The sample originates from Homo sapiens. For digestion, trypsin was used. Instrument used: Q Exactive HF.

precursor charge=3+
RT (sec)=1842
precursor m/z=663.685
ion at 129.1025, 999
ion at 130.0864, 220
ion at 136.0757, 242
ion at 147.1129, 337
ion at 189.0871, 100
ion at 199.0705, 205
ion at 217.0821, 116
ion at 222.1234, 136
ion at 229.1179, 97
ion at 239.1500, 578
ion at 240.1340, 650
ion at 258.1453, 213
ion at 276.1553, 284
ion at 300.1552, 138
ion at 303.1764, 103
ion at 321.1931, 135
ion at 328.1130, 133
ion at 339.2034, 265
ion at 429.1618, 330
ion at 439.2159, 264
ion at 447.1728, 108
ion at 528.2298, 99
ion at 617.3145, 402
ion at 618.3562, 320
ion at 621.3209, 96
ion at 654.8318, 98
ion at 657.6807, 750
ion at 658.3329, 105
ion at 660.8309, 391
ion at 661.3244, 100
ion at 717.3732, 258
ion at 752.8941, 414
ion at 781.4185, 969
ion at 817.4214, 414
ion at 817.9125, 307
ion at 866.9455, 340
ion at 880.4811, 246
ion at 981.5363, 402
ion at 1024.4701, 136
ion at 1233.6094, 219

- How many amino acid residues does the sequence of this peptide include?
  17 residues in total.

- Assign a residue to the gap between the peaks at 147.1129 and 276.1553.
  A difference of 129.0424 is observed; it matches glutamate (E), residue mass 129.0426.

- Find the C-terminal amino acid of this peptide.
  K, lysine.

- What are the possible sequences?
  QKVEALSPGDRQQIYEK
Confidence in the match: 99%

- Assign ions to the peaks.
  129.1025,y1-H2O+
130.0864,y1-NH3+
136.0757,imm. Y
147.1129,y1+
229.1179,int. VE
239.1500,b2-H2O+
240.1340,b2-NH3+
258.1453,y2-H2O+
276.1553,y2+
300.1552,int. VEA
339.2034,b3-NH3+
439.2159,y3+
617.3145,y10++
657.6807,precursor-H2O+++
660.8309,y11++
717.3732,y12++
752.8941,y13++
866.9455,y15++
Likely also present: DTETVYSEVRK [z=2] - b2+ 217.0821, b4+ 447.1728, y5+ 618.3562, y6+ 781.4185, y8+ 981.5363